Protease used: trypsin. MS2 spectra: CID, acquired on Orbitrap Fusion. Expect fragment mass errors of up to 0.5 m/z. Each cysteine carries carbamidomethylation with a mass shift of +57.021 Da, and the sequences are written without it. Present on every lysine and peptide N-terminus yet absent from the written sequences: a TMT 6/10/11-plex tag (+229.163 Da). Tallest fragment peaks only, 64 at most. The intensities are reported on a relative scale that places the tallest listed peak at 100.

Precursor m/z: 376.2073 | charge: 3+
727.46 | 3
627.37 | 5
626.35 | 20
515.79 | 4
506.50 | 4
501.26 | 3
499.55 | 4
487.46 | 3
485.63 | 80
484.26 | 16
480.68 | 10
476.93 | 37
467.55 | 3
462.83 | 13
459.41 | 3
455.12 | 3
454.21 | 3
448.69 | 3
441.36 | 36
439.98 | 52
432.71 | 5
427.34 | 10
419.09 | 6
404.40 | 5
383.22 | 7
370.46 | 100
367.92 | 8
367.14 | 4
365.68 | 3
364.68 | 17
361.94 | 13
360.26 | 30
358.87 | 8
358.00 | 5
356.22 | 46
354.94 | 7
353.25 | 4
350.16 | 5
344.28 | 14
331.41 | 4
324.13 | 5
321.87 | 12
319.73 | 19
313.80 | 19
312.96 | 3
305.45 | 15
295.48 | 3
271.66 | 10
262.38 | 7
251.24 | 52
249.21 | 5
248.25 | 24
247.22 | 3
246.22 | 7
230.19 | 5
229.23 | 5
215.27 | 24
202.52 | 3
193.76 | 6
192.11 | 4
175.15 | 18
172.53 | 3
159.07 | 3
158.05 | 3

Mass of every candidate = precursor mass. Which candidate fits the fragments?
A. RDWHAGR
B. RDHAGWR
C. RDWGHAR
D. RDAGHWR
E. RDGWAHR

RDWGHAR, listed as C.

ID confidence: 99%
Peak annotations:
159.07 → Imm-W
175.15 → y1
246.22 → y2
251.24 → b2^2
313.80 → y5^2
344.28 → b3^2
370.46 → precursor-18^3
383.22 → y3
441.36 → b5^2
476.93 → b6^2
484.26 → b2-17
501.26 → b2
626.35 → y5
627.37 → y5 isotope